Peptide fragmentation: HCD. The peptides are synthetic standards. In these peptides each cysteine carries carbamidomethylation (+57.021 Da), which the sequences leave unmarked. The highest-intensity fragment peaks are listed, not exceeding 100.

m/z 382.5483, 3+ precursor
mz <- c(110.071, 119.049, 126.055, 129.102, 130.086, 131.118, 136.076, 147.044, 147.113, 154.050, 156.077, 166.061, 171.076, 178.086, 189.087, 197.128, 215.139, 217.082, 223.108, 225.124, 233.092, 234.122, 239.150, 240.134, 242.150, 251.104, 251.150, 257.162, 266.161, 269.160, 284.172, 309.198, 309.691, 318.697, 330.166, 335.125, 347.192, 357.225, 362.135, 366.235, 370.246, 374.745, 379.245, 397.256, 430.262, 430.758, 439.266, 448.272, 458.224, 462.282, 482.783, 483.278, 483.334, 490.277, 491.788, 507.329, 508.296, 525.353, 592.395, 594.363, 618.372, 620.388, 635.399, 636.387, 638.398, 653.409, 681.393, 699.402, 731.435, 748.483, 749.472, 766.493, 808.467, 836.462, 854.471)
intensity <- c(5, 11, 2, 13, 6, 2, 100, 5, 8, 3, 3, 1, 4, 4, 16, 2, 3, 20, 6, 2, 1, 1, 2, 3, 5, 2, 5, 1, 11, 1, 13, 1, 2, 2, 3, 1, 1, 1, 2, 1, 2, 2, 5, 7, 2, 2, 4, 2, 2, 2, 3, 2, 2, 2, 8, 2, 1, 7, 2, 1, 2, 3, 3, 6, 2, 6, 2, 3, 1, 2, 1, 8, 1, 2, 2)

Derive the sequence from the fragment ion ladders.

A neutral mass of 1144.623 Da follows from the precursor at m/z 382.5483 with charge 3+.

y ladder, starting at 19.018 for water plus a proton, read from the C-terminus:
y1 147.113: +128.095 = K
y2 284.172: +137.059 = H
y3 397.256: +113.084 = L/I
y4 525.353: +128.097 = K
y5 653.409: +128.056 = Q
y6 766.493: +113.084 = L/I
From the last y ion to the intact peptide (MH+): 379.14 = a stretch of undetermined residues

Sequence with mass gaps: [gap 379.14]LQKLHK. Each L may be isoleucine.

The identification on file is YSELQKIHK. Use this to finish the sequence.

379.14: YSE, 379.138 by calculation
The whole peptide comes to 1144.624 Da, against 1144.623 measured.

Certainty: confident, 99%
Annotated peaks: 110.071 [immonium H] | 129.102 [y_1-H2O] | 130.086 [y_1-NH3] | 136.076 [immonium Y] | 147.113 [y_1] | 189.087 [int SE-CO] | 217.082 [int SE] | 223.108 [a_2] | 233.092 [b_2-H2O] | 242.150 [int LQ] | 251.104 [b_2] | 251.150 [int IH] | 257.162 [int QK] | 266.161 [y_2-H2O] | 284.172 [y_2] | 318.697 [y_5-NH3++] | 330.166 [int SEL] | 362.135 [b_3-H2O] | 370.246 [int LQK] | 379.245 [y_3-H2O] | 397.256 [y_3] | 439.266 [y_7-H2O++] | 448.272 [y_7++] | 458.224 [int SELQ] | 482.783 [y_8-H2O++] | 483.278 [y_8-NH3++] | 491.788 [y_8++] | 525.353 [y_4] | 636.387 [y_5-NH3] | 653.409 [y_5] | 749.472 [y_6-NH3] | 766.493 [y_6]